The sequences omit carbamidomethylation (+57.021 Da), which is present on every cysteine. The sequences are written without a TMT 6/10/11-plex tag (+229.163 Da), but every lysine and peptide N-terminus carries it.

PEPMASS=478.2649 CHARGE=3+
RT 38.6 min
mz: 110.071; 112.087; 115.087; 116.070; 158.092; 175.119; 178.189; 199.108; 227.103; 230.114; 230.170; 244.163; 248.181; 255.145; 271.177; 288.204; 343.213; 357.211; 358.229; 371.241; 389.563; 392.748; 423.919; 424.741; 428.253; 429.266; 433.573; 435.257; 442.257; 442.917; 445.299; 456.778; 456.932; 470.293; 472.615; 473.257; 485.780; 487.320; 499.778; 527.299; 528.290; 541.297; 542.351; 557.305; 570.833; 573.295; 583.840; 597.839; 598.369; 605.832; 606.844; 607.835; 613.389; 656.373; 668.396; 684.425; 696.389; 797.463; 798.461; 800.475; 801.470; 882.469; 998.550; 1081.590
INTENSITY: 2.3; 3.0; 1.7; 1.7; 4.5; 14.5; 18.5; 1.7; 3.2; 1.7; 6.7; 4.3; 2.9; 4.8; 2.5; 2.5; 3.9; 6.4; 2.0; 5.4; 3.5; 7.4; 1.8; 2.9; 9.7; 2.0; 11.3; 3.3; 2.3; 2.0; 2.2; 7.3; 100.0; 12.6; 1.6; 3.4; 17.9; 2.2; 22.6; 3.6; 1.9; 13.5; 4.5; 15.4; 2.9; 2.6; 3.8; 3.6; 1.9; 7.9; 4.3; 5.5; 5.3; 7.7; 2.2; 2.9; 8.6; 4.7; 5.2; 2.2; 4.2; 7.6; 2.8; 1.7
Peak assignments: 112.09 = imm. R-NH3; 158.09 = y1-NH3; 175.12 = y1; 230.17 = tag ion; 244.16 = b2²⁺; 271.18 = y2-NH3; 288.20 = y2; 357.21 = b4²⁺; 371.24 = y3-CH4SO; 435.26 = b6²⁺; 456.93 = precursor-CH4SO³⁺; 470.29 = b2-NH3; 487.32 = b2; 499.78 = b7²⁺; 557.31 = y5-CH4SO; 573.30 = b8²⁺; 656.37 = y6-CH4SO; 696.39 = b4-NH3; 882.47 = y8-CH4SO; 998.55 = b7; 1081.59 = b8-CH4SO
Possible sequences:
1. TRPEVGEM(+15.99)LR - confident, 99%
Elemental formula: C57[13C]4H106N17[15N]O19S
Calculated monoisotopic mass: 1431.7707 Da
Bond coverage: 6 of 9
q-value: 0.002
Taxon: Homo sapiens
Precursor neutral mass: 1431.773 Da
Order not fixed by the main ion series: T1-R2, P3-E4, V5-G6

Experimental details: Taxon: Homo sapiens. Protease: trypsin. Fragment spectra were generated by HCD and measured on Q Exactive.